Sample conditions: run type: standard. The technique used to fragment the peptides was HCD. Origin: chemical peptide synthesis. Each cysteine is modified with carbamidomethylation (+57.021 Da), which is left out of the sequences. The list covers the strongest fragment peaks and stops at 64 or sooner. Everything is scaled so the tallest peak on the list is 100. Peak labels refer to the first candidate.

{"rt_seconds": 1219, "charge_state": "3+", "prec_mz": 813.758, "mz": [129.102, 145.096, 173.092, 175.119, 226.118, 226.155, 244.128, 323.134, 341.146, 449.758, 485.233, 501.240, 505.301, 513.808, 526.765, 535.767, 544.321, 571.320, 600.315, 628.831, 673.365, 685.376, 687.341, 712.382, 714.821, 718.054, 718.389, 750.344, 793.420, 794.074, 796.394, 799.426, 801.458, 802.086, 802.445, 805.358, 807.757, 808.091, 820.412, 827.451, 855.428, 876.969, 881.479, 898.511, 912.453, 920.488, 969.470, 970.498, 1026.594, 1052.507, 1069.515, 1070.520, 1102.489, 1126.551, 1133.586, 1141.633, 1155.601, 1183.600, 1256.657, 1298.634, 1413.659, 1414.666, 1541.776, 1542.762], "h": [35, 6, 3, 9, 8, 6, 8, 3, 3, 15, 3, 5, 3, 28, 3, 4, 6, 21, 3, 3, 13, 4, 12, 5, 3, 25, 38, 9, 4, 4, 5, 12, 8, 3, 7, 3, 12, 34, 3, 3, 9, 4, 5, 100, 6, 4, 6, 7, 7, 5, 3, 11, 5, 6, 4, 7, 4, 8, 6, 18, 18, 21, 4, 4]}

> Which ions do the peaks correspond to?
175.119: y1 +R | 544.321: y4 +QLQ | 673.365: y5 +E | 801.458: y6 +K | 898.511: y7 +P | 449.758: y7++ | 1026.594: y8 +K | 513.808: y8++ | 1141.633: y9 +D | 571.320: y9++ | 1256.657: y10 +D | 628.831: y10++ | 685.376: y11++ +L | 876.969: y16++ | 920.488: y17++ +S | 718.054: y20+++ +GRV | 173.092: b2 +TA | 501.240: b5 +DGR | 600.315: b6 +V | 687.341: b7 +S | 855.428: b9 +PA | 912.453: b10 +G | 969.470: b11 +G | 485.233: b11++ | 1070.520: b12 +T | 535.767: b12++ | 1183.600: b13 +L | 1298.634: b14 +D | 1413.659: b15 +D | 1541.776: b16 +K | 881.479: y7-NH3 | 505.301: y8-NH3++ | 1052.507: b12-H2O | 526.765: b12-H2O++ | 145.096: a2 | 807.757: prec-H2O+++ | 808.091: prec-NH3+++ | 226.118: internal-PAG | 226.155: internal-KP | 244.128: internal-DK | 718.389: y20+++ 13C | 1414.666: b15 13C

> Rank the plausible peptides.
TADGRVSPAGGTLDDKPKEQLQR - very strong, 99%